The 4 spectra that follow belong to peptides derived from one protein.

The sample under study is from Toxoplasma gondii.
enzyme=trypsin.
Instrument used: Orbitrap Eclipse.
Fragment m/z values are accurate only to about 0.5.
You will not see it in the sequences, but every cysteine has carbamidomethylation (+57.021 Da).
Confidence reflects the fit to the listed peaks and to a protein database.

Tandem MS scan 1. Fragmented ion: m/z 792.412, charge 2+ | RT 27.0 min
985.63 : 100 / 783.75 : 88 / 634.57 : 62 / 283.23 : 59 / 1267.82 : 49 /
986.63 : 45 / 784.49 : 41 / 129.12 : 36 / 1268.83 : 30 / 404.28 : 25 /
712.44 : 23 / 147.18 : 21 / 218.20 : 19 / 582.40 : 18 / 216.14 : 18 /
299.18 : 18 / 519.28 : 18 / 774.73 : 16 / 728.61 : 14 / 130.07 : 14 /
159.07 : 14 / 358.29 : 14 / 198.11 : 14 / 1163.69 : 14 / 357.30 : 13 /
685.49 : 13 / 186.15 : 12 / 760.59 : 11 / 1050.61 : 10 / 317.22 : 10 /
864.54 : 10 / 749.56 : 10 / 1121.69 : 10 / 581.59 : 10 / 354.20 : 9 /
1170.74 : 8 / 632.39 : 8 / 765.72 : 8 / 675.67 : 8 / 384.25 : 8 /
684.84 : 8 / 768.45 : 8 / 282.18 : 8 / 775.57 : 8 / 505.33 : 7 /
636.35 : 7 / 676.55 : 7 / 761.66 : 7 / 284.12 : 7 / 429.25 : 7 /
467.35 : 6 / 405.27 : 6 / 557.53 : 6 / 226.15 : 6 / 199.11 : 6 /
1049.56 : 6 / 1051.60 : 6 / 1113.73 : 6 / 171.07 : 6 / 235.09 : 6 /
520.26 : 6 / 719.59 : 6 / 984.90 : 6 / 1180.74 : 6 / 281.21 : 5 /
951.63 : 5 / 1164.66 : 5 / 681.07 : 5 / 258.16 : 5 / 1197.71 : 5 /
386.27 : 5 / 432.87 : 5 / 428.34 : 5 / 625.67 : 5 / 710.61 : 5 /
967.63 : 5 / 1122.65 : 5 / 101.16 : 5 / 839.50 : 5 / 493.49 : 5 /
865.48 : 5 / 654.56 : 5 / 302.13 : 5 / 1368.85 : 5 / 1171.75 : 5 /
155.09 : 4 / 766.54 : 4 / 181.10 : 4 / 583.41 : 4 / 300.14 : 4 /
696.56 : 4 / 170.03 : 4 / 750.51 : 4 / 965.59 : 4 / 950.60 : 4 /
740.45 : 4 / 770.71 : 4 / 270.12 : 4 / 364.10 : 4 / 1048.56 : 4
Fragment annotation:
a1 101.16
y1-H2O 129.12
y1 147.18
immonium W 159.07
b2-H2O 198.11
b2 216.14
y2 218.20
b3-H2O 299.18
b3 317.22
y3 404.28
y3 isotope 405.27
y8²⁺ 493.49
y4 519.28
y4 isotope 520.26
y9²⁺ 557.53
b6-NH3 582.40
b6-NH3 isotope 583.41
y5 632.39
y11²⁺ 634.57
y12²⁺ 684.84
b7 696.56
y13²⁺ 728.61
y6 760.59
y6 isotope 761.66
prec-H2O²⁺ 783.75
y8-H2O 967.63
y8 985.63
y8 isotope 986.63
b10-NH3 1048.56
y9 1113.73
b11-NH3 1163.69
b11-NH3 isotope 1164.66
y10 1170.74
y10 isotope 1171.75
b11 1180.74
y11 1267.82
y11 isotope 1268.83
y12 1368.85
Best match: QSTPGKPQQIDWAK 99%

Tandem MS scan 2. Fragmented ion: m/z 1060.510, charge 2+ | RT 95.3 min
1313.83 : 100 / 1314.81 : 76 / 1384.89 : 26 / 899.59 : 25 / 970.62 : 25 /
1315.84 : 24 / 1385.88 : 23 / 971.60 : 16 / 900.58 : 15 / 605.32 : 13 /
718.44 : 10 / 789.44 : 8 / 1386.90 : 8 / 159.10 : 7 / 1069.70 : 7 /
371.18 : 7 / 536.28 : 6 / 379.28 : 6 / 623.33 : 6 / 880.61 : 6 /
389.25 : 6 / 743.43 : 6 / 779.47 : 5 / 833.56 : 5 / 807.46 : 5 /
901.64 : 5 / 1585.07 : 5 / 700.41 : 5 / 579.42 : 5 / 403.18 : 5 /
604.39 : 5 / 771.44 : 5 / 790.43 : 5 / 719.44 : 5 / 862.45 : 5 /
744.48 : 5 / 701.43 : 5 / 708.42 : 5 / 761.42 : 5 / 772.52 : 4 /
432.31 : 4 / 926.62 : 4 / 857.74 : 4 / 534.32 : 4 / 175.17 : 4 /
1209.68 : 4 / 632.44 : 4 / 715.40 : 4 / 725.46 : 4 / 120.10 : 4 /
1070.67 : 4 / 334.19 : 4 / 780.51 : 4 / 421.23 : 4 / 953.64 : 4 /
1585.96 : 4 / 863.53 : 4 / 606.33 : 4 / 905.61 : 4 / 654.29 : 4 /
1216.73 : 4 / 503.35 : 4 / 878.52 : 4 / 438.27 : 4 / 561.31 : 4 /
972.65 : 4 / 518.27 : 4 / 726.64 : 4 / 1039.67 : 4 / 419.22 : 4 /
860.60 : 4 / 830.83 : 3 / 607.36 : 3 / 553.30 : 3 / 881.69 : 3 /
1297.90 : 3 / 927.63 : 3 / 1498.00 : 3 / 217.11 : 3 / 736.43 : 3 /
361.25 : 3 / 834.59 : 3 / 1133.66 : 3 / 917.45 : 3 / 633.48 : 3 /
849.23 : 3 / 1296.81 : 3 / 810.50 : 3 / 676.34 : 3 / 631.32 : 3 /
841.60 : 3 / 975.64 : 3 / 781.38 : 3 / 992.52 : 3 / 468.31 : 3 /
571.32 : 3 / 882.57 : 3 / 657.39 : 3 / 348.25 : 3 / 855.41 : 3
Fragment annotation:
immonium F 120.10
b3-H2O 371.18
b3 389.25
y3 432.31
y4 503.35
b4-H2O 518.27
b4 536.28
b5-H2O 605.32
b5 623.33
a6 708.42
b6-H2O 718.44
b6 736.43
a7 779.47
b7-H2O 789.44
b7-H2O isotope 790.43
b7 807.46
y8 899.59
y8 isotope 900.58
y9-NH3 953.64
y9 970.62
y9 isotope 971.60
y10 1069.70
y10 isotope 1070.67
y11 1216.73
y12-NH3 1296.81
y12 1313.83
y12 isotope 1314.81
y13 1384.89
y13 isotope 1385.88
y14 1498.00
Best match: DSWM[+15.9949]SLAPFVAPNNAAAWR 99%

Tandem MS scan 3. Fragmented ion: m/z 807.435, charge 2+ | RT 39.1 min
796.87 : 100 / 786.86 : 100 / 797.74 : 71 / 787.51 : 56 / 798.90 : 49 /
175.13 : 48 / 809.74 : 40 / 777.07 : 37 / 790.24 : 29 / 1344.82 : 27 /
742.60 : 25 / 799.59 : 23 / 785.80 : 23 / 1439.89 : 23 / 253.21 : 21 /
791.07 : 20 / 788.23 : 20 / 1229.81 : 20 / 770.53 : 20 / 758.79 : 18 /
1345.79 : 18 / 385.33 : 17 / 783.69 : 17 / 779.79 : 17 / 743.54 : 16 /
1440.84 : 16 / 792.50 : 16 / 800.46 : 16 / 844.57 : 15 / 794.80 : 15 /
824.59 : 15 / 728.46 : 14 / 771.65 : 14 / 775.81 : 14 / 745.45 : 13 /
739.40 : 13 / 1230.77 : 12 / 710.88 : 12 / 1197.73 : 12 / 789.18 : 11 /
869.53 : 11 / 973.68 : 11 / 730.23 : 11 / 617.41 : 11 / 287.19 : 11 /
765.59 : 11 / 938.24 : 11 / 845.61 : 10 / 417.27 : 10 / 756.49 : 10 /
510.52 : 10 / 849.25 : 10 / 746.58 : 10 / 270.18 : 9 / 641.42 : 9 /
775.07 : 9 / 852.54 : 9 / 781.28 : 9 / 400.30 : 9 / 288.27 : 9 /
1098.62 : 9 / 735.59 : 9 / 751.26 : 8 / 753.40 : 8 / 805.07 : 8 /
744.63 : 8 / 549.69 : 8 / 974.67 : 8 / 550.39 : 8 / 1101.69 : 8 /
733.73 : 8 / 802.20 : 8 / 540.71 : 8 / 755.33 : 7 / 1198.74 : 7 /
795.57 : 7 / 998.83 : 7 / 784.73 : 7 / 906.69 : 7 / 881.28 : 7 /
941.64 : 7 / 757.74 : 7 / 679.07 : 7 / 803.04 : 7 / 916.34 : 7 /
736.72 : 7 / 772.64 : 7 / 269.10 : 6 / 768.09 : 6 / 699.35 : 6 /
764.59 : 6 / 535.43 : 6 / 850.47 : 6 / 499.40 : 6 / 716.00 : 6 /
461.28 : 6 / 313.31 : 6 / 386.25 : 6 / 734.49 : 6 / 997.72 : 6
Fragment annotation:
y1 175.13
b2-NH3 253.21
b2 270.18
b3 385.33
b3 isotope 386.25
y3-NH3 400.30
y3 417.27
y5 617.41
b6 641.42
y6 745.45
y13²⁺ 751.26
b7-NH3 753.40
b7 770.53
y7 844.57
y7 isotope 845.61
b8-NH3 852.54
b8 869.53
y8 973.68
y8 isotope 974.67
b9 997.72
b10 1098.62
y9 1101.69
b11 1197.73
b11 isotope 1198.74
y11 1229.81
y11 isotope 1230.77
y12 1344.82
y12 isotope 1345.79
b13 1439.89
b13 isotope 1440.84
Best match: LRDGAQEVQTVIER 99%

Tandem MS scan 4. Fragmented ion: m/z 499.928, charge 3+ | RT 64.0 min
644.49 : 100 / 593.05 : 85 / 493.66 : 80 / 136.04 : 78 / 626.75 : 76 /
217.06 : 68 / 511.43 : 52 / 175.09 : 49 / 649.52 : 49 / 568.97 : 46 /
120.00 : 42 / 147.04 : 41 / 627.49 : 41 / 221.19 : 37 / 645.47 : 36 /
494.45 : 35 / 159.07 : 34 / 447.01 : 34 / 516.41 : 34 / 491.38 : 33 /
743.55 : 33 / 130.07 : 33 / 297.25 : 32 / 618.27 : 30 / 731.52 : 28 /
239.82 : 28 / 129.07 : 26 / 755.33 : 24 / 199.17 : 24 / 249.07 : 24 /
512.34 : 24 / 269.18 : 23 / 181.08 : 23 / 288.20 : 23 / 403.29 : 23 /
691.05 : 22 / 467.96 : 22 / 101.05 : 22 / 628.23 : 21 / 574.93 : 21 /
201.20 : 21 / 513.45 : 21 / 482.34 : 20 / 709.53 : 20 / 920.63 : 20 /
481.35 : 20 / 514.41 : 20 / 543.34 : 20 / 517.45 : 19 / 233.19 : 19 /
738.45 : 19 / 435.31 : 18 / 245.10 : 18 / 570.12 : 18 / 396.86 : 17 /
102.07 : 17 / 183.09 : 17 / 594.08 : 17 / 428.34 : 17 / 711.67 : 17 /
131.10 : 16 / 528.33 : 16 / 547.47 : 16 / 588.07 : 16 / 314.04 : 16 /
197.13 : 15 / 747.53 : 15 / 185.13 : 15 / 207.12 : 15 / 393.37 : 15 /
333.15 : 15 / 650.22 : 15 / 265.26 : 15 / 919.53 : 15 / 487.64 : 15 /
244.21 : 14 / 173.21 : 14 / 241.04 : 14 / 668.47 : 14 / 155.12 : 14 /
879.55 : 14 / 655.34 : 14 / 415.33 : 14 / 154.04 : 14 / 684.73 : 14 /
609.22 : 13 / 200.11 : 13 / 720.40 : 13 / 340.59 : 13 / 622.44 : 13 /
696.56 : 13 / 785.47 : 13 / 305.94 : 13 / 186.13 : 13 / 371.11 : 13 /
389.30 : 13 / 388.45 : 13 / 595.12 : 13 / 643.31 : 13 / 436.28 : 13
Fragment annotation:
immonium F 120.00
immonium Y 136.04
y1 175.09
a2 221.19
y3 403.29
y8²⁺ 493.66
y4 516.41
y5 644.49
y5 isotope 645.47
y6 743.55
b6 755.33
Best match: TFYTNQVQILDR 99%

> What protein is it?
Uncharacterized protein (TGME49_268830, S8F0X4).

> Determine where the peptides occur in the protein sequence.
DSWMSLAPFVAPNNAAAWR (19-37), LRDGAQEVQTVIER (39-52), QSTPGKPQQIDWAK (53-66), TFYTNQVQILDR (82-93).

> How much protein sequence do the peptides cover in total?
11% coverage, from 59 of 536 residues.